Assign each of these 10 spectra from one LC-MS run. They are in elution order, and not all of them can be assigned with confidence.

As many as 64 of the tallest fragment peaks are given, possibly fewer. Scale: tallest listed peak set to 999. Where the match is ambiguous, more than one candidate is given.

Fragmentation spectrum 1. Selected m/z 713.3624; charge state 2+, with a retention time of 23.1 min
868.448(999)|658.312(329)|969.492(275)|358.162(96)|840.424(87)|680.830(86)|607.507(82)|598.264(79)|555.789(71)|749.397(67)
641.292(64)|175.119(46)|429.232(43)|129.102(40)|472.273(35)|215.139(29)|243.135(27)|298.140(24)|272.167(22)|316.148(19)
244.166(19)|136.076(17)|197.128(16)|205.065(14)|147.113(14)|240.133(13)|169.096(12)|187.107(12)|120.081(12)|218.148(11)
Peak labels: 175.119 -> y1, 215.139 -> a2, 243.135 -> b2, 298.140 -> internal DVT-H2O, 316.148 -> internal DVT, 358.162 -> b3, 641.292 -> y6-NH3, 658.312 -> y6, 868.448 -> y8, 969.492 -> y9
Proposed sequence: IEDVTPIPTD(-h2o)STR, uncertain; else IEDVTPIPTDS(-h2o)TR, outside chance; else IEDVTPIPT(-h2o)DSTR, outside chance; else IEDVTPIPTDST(-h2o)R, outside chance
Too few site-determining ions to place the modification firmly.
Observed mass: 1424.710 Da

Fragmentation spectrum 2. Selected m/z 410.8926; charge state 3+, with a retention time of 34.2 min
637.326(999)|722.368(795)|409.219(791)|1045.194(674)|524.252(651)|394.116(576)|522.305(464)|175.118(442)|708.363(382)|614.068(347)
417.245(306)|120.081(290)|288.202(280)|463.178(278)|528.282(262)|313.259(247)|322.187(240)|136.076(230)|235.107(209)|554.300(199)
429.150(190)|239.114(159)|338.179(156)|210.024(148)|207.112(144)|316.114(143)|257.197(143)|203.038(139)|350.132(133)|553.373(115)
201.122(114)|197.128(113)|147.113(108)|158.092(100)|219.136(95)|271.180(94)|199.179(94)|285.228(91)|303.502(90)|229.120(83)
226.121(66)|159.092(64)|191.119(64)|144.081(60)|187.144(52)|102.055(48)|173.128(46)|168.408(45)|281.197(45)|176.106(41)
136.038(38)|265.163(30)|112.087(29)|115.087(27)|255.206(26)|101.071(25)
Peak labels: 112.087 -> immonium R-NH3, 120.081 -> immonium F, 158.092 -> y1-NH3, 175.118 -> y1, 239.114 -> b2, 322.187 -> y2, 338.179 -> b3, 409.219 -> b4, 522.305 -> b5, 528.282 -> b10(2+), 637.326 -> b6, 708.363 -> y6
Proposed sequence: HTVALDSLAFR isolated at M+1, secure
Modified residues: none | Molecular formula: C55H88N16O16 | Intensity explained: 37% | Observed mass: 1229.656 Da (M+1 peak)

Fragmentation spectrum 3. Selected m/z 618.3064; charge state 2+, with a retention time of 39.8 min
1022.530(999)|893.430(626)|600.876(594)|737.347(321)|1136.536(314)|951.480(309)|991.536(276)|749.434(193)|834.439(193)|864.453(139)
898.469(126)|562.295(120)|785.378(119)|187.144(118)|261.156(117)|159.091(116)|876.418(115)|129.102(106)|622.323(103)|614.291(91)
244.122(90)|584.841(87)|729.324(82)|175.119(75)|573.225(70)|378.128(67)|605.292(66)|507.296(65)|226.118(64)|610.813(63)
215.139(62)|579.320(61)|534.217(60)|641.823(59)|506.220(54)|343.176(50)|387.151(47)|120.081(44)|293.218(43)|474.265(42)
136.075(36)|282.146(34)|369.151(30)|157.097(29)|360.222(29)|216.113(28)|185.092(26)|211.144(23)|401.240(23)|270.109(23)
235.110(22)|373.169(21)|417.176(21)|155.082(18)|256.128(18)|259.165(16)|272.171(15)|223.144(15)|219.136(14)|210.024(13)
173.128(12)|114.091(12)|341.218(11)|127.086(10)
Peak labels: 120.081 -> immonium F, 129.102 -> a2, 157.097 -> b2, 159.091 -> immonium W, 261.156 -> y2, 343.176 -> b3, 360.222 -> y3, 378.128 -> internal DDF, 387.151 -> internal K(fo)DD, 507.296 -> y4, 534.217 -> internal K(fo)DDF, 605.292 -> y5-NH3, 614.291 -> b5, 622.323 -> y5, 729.324 -> b6, 737.347 -> y6, 876.418 -> y7-NH3, 893.430 -> y7, 1136.536 -> y9
Proposed sequence: VGWK(fo)DDFVNK, probable
Modified residues: formylation on K4 | Molecular formula: C57H82N14O17 | Error: +0.0 ppm | Intensity explained: 36% | Observed mass: 1234.598 Da

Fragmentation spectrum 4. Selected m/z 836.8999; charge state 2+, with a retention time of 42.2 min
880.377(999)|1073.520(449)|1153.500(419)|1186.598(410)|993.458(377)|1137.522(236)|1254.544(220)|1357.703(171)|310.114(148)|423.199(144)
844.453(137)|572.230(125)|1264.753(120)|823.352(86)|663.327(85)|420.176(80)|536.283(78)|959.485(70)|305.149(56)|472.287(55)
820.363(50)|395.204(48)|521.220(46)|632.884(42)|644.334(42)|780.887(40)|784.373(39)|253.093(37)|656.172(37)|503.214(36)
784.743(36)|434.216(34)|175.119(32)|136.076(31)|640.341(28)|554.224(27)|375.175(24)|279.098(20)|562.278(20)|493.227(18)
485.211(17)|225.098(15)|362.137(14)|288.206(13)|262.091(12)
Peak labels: 175.119 -> y1, 225.098 -> a2, 253.093 -> b2, 310.114 -> b3, 395.204 -> a4, 423.199 -> b4, 472.287 -> y4-CH4SO, 536.283 -> b5, 644.334 -> y6-CH4SO, 844.453 -> y8-CH4SO, 959.485 -> y9-CH4SO, 1073.520 -> y10-CH4SO, 1137.522 -> b11
Proposed sequence: (fo)-SHGLINDSIGDM(ox)LTR, outside chance
Observed mass: 1671.785 Da

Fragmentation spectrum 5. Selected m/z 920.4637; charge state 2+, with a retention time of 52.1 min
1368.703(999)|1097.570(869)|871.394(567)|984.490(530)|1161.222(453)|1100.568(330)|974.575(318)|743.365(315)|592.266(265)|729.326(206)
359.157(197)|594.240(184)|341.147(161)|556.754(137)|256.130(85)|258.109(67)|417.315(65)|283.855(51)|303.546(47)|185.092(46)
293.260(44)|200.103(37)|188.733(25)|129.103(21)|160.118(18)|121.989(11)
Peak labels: 258.109 -> b2, 341.147 -> b3-H2O, 359.157 -> b3, 592.266 -> y6, 729.326 -> y7, 743.365 -> b7, 871.394 -> y9, 984.490 -> y10, 1097.570 -> y11, 1368.703 -> y14
Proposed sequence: (fo)-TQTLDGVIIAAHGADSSR, uncertain
Observed mass: 1838.913 Da

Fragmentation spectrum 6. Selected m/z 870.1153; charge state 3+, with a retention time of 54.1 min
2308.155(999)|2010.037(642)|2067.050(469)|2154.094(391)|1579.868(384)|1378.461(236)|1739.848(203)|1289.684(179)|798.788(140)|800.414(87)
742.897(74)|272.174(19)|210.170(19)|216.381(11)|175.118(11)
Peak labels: 175.118 -> y1, 272.174 -> a2, 742.897 -> y16(2+), 800.414 -> y17(2+), 2010.037 -> y21, 2067.050 -> y22, 2154.094 -> y23, 2308.155 -> y25
Proposed sequence: LWGPSGPAELDLSRPAATAAASANAGR isolated at M+1, probable
Modified residues: none | Molecular formula: C112H179N35O37 | Intensity explained: 70% | Observed mass: 2607.324 Da (M+1 peak)

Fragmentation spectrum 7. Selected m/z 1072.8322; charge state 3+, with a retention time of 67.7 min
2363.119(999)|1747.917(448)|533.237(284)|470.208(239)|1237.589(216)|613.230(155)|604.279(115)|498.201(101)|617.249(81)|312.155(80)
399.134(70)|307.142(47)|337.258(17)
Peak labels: 307.142 -> y2, 312.155 -> internal PVD, 399.134 -> b4, 470.208 -> a5, 498.201 -> b5, 533.237 -> y4, 604.279 -> y5, 613.230 -> b6, 1237.589 -> y21-NH3(2+), 2363.119 -> y20
Proposed sequence: C(pyrocam)TGPVDLQPAC(cam)C(cam)KPNLSKLEFDVAPEC(cam)K, outside chance
Observed mass: 3215.475 Da

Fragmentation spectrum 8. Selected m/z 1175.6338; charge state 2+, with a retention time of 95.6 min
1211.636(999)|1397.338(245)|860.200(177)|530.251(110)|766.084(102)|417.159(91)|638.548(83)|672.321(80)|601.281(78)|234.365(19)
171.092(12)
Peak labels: 417.159 -> b3, 530.251 -> b4, 601.281 -> b5, 672.321 -> b6, 1211.636 -> y12
Proposed sequence: (fo)-WAMLAAAGILIPEGLQANGANIK, uncertain
Observed mass: 2349.253 Da

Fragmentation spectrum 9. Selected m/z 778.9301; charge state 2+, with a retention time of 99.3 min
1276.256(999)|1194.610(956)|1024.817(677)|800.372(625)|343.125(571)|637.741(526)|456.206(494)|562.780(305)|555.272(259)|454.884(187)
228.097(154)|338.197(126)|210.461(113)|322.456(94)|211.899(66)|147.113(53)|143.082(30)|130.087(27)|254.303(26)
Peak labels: 130.087 -> y1-NH3, 147.113 -> y1, 228.097 -> b3, 343.125 -> b4, 456.206 -> b5, 555.272 -> b6
Proposed sequence: (fo)-GAADIVLTEAGLSAIK, uncertain
Observed mass: 1555.846 Da

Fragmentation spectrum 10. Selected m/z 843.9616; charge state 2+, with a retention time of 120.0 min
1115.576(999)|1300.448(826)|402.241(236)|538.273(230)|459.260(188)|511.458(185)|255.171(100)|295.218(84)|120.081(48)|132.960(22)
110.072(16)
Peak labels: 120.081 -> immonium F, 255.171 -> b2, 402.241 -> b3, 459.260 -> b4, 1115.576 -> y11
Proposed sequence: (fo)-LIFGLPATWAATQAAK, uncertain
Observed mass: 1685.909 Da

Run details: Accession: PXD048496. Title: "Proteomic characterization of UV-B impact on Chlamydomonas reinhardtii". The analysed material came from Chlamydomonas reinhardtii. Conditions of this sample: material: cells, membrane-enriched pellet; treatment: UV-B; time: 16 h; medium: High Salt Medium. Protease used: trypsin. Instrument of acquisition: Q Exactive HF.